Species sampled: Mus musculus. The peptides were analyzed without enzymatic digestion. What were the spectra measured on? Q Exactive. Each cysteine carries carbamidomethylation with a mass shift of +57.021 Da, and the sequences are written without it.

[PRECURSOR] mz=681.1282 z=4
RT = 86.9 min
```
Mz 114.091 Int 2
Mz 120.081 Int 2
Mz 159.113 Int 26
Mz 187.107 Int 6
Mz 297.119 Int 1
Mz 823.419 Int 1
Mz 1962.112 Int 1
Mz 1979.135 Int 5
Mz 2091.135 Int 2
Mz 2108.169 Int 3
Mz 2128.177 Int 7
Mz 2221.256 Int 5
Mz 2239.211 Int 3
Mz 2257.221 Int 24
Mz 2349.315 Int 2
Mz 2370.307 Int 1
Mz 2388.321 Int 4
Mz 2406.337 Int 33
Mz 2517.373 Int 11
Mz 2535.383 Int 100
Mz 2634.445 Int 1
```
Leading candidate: SVEGQLEFRALLFIPRRAPFDLF (probable)
Modified residues: none
Calculated mass: 2720.4802 Da
Precursor mass error: +1.3 ppm
Matched intensity: 84%
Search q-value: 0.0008
Source protein: Heat shock protein HSP 90-beta (Hsp90ab1, P11499)
Location: 322-344
Organism: Mus musculus
Order not shown by the fragments: F8-F23
Fragment assignments:
- imm F, 120.081
- a2, 159.113
- b2, 187.107
- y16-NH3, 1962.112
- y16, 1979.135
- y17-NH3, 2091.135
- y17, 2108.169
- y18, 2221.256
- y19, 2349.315
- y20-H2O, 2388.321
- y20, 2406.337
- y21-H2O, 2517.373
- y21, 2535.383
- y22, 2634.445